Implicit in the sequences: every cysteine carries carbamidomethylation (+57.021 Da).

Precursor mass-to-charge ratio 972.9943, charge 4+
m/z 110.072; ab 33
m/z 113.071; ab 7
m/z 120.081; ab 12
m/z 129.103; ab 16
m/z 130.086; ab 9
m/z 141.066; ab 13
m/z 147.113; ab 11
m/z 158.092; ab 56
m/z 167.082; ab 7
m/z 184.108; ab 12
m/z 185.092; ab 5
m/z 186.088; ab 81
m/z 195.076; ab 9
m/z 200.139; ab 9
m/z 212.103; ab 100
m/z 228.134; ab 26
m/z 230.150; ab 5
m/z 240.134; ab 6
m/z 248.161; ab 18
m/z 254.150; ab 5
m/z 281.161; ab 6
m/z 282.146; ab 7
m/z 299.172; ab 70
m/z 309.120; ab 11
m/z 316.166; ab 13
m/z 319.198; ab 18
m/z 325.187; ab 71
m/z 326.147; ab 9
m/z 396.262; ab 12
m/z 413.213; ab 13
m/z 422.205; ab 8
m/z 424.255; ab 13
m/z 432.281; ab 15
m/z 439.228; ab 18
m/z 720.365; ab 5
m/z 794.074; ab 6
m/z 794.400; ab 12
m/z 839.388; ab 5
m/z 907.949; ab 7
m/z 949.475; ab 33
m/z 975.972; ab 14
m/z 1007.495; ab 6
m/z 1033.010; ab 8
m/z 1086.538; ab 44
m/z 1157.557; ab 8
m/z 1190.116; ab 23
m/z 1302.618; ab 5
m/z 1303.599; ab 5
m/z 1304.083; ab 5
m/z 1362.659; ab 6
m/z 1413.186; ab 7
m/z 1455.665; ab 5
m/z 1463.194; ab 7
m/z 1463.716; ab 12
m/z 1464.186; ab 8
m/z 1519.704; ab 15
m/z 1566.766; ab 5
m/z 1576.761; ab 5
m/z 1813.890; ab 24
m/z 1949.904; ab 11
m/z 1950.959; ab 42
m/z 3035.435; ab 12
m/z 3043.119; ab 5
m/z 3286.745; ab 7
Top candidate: NAINPNLVQTTENTPAFIHGGPFANIAHGCNSVIATK
Confidence: probable
Formula: C170H266N50O53S | Mass error: +2.7 ppm | Matched intensity: 79% | Bond coverage: 15 of 36 | Protein: Formate--tetrahydrofolate ligase (fhs, S6A2T9) | Precursor neutral mass: 3887.948 Da | Order not fixed by the main ion series: N1-A2, P5-L7, V8-Q9, T10-T14, P15-I18, G20-I26, G29-V33
Explained peaks: 110.072 imm. H | 120.081 imm. F | 129.103 y1-18 | 130.086 y1-17 | 147.113 y1 | 158.092 a2 | 184.108 int. NP-28 | 186.088 b2 | 200.139 int. IN-28 | 212.103 int. NP | 228.134 int. IN | 230.150 y2-18 | 248.161 y2 | 281.161 b3-18 | 282.146 b3-17 | 299.172 b3 | 316.166 int. PAF | 319.198 y3 | 325.187 int. INP | 326.147 int. NPN | 413.213 b4 | 424.255 int. PNLV | 432.281 y4 | 439.228 int. INPN | 720.365 b7-17 | 949.475 y9 | 975.972 y19^2+ | 1086.538 y10 | 1157.557 y11 | 1190.116 y23^2+ | 1463.194 y28^2+ | 1576.761 y30^2+ | 1813.890 y18 | 1950.959 y19 | 3035.435 y29-18

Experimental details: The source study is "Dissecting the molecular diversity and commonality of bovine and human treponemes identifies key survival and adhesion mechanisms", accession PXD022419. Recorded for this sample: organism: Treponema pedis; material: cell pellet. The peptides come from proteins digested with trypsin. MS/MS acquired on Q Exactive.